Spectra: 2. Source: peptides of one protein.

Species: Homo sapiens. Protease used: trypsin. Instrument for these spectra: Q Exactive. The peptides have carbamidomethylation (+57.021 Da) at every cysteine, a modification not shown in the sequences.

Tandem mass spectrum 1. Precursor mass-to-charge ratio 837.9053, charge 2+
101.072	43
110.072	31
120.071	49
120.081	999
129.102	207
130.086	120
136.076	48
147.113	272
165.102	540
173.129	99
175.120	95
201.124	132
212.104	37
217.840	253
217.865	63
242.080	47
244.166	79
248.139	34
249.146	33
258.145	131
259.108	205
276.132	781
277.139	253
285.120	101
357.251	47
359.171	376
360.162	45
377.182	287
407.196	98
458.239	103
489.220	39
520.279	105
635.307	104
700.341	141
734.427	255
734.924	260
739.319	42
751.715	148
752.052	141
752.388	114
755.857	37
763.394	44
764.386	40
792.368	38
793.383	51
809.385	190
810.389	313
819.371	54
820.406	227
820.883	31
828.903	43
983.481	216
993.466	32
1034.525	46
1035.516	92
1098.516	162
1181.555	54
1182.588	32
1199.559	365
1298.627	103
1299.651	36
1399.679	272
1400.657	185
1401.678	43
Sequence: FQTVTDYGKDLMEK
Assignment confidence: 99%
Peak labels: {"101.072": "Q immonium", "120.081": "F immonium", "129.102": "y1-H2O", "130.086": "y1-NH3", "136.076": "Y immonium", "147.113": "y1", "173.129": "internal TV-CO", "201.124": "internal TV", "248.139": "a2", "258.145": "y2-H2O", "259.108": "b2-NH3", "276.132": "b2", "359.171": "b3-H2O", "377.182": "b3", "407.196": "y3", "458.239": "b4-H2O", "520.279": "y4", "635.307": "y5", "700.341": "b12++", "755.857": "b13-H2O++", "763.394": "y6", "828.903": "p-H2O++", "983.481": "y8", "1098.516": "y9", "1181.555": "y10-H2O", "1199.559": "y10", "1298.627": "y11"}

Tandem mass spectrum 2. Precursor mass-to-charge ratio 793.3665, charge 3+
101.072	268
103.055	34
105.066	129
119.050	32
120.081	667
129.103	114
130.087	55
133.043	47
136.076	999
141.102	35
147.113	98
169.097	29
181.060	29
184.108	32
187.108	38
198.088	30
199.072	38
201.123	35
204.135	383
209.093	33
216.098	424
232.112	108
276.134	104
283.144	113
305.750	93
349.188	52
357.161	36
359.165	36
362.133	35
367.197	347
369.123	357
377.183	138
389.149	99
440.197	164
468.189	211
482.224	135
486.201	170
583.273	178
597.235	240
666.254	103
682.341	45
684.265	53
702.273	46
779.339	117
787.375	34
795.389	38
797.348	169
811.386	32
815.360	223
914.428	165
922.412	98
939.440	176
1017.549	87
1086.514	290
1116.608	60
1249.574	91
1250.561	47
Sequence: EPCVESLVSQYFQT[Formyl]VTDYGK
Assignment confidence: 90%
Peak labels: {"101.072": "Q immonium", "120.081": "F immonium", "129.103": "y1-H2O", "130.087": "y1-NH3", "133.043": "C(cam) immonium", "136.076": "Y immonium", "147.113": "y1", "187.108": "y2-NH3", "198.088": "internal SQ-H2O", "201.123": "internal SL", "204.135": "y2", "209.093": "b2-H2O", "216.098": "internal SQ", "276.134": "internal FQ", "349.188": "y3-H2O", "357.161": "internal PCV", "367.197": "y3", "369.123": "b3-H2O", "389.149": "internal CVE", "468.189": "b4-H2O", "482.224": "y4", "486.201": "b4", "583.273": "y5", "597.235": "b5-H2O", "682.341": "y6", "684.265": "b6-H2O", "702.273": "b6", "797.348": "b7-H2O", "811.386": "y7", "815.360": "b7", "914.428": "b8", "922.412": "y8-NH3", "939.440": "y8", "1086.514": "y9", "1249.574": "y10"}

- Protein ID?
  Apolipoprotein A-II (APOA2, P02652).

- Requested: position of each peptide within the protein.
  EPCVESLVSQYFQTVTDYGK (27-46), FQTVTDYGKDLMEK (38-51).

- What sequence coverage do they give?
  Together they cover 25 out of 100 residues (25%).